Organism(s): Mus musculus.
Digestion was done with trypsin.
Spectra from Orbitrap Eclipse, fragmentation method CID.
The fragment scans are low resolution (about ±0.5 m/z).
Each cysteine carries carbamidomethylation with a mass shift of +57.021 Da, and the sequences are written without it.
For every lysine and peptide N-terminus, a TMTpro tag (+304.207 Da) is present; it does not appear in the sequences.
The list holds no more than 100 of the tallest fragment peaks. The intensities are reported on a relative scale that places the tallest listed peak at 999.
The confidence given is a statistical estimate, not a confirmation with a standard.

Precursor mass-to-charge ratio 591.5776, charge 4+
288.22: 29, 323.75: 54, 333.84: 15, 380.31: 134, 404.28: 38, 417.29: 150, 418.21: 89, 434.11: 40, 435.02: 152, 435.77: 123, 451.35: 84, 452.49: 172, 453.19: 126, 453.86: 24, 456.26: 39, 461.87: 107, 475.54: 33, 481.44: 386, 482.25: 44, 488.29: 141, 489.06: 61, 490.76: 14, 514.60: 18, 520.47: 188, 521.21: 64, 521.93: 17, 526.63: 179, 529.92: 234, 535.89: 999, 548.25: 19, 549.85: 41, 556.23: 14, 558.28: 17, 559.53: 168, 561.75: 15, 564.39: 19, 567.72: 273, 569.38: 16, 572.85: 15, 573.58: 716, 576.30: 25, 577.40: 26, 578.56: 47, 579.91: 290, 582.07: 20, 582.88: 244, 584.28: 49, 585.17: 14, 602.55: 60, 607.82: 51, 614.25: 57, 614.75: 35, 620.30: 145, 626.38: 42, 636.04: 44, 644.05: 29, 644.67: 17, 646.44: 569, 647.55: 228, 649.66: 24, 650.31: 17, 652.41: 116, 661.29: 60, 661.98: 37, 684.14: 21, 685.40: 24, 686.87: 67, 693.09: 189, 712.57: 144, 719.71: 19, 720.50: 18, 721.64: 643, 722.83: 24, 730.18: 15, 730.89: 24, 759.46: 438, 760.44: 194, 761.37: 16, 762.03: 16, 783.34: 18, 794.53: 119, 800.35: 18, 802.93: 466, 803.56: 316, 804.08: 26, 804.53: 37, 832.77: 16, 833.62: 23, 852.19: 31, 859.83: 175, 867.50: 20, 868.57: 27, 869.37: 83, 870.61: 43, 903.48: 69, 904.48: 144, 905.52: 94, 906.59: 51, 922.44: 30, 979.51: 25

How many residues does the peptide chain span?
A total of 16 residues.

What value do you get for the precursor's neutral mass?
2362.281 Da. Working: subtract the proton mass 1.00728 from the m/z, then multiply by 4.

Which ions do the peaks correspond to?
288.22: y2 +LR
417.29: y3 +E
488.29: y4 +A
559.53: y5 +A
646.44: y6 +S
759.46: y7 +I
380.31: y7++
922.44: y8 +Y
461.87: y8++
979.51: y9 +G
404.28: b1 +V
693.09: b7++
721.64: b8++ +G
802.93: b9++ +Y
859.83: b10++ +I
712.57: b8-H2O++
647.55: y6 iso1
760.44: y7 iso1

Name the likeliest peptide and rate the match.
VFDKDGNGYISAAELR
Estimated confidence: very high, 99%
Lower-ranked matches: nothing close

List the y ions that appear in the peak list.
y2, y3, y4, y5, y6, y7, y8 and y9.

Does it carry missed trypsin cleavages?
1, after K4.

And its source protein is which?
Calmodulin-1 (Calm1, P0DP26), residues 92 to 107; number of other genes with the same peptide: 1.

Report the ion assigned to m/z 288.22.
The annotation at m/z 288.22 is y2, which stands for the last 2 residues (LR), charge 1+.